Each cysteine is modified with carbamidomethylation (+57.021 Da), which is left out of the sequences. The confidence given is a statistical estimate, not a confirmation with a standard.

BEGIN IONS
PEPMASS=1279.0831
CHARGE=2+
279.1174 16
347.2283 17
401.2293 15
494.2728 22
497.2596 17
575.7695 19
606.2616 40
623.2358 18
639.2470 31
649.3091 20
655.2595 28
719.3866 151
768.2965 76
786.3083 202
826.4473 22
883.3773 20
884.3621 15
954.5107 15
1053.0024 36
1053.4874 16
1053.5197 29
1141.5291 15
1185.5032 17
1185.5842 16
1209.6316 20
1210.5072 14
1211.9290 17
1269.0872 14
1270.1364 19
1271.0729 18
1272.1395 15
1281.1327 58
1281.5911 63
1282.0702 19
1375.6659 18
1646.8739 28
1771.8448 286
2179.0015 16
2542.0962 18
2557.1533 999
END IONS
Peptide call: FMTENYPPGFSYADFAPQFTAR, probability 60%
Annotation: y4 494.27 | y6 719.39 | y16 1771.84 | b2 279.12 | b6 786.31 | b7 883.38 | b6-18 768.30 | precursor 2557.15

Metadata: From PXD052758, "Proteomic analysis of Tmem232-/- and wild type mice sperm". Sampled organism(s): Mus musculus. Sample conditions: material: sperm from caudal epididymis; time: 8 weeks old; multiplexed genotypes: Tmem232 knockout and wild type. Proteins were cut into peptides with trypsin. MS used: timsTOF Pro. Multiply charged fragments may be listed at their singly charged m/z, since the data were charge-deconvoluted.